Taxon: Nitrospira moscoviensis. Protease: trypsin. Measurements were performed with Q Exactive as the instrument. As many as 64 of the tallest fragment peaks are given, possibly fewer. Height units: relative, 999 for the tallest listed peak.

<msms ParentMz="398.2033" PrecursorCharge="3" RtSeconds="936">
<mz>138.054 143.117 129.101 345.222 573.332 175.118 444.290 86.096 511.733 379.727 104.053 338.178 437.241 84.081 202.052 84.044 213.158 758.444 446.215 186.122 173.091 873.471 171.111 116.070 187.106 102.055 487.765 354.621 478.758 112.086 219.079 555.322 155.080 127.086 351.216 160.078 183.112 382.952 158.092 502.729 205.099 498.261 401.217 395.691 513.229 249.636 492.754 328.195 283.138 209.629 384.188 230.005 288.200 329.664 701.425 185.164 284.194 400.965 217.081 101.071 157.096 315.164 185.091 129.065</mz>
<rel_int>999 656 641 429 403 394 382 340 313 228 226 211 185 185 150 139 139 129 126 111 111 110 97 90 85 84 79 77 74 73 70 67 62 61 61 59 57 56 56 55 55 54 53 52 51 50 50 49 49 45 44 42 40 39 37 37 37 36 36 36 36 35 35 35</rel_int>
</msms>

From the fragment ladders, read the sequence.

Precursor: m/z 398.2033; charge: 3+; neutral mass: 1191.588 Da.

Start at 19.018 (water plus a proton) and follow the y series from the C-terminus:
y1 175.118: +156.100 = R
y2 288.200: +113.082 = L/I
y3 345.222: +57.022 = G
y4 444.290: +99.068 = V
y5 573.332: +129.042 = E
y6 701.425: +128.093 = K
y7 758.444: +57.019 = G
y8 873.471: +115.027 = a gap consistent with D
From the last y ion up to MH+: 319.12 = an unresolved gap

These steps get as far as (319.12 Da)(115.027 Da)GKEVGLR, leaving the gaps open. Each L may be isoleucine.

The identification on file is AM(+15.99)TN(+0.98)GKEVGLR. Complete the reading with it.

- AM(+15.99)T: calculated 319.120, observed 319.12
- N(+0.98): calculated 115.027, observed 115.027
Whole peptide: calculated 1191.592 Da, measured 1191.588.

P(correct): 0.99
Fragment annotation: 84.044 (immonium E-H2O); 84.081 (immonium K-NH3); 86.096 (immonium L/I); 102.055 (immonium E); 104.053 (immonium M); 112.086 (immonium R-NH3); 155.080 (b2-CH4SO); 158.092 (y1-NH3); 175.118 (y1); 219.079 (b2); 288.200 (y2); 315.164 (GKE internal); 328.195 (y3-NH3); 345.222 (y3); 351.216 (y6(2+)); 379.727 (y7(2+)); 437.241 (y8(2+)); 444.290 (y4); 478.758 (y9-H2O(2+)); 487.765 (y9(2+)); 555.322 (y5-H2O); 573.332 (y5); 701.425 (y6); 758.444 (y7); 873.471 (y8)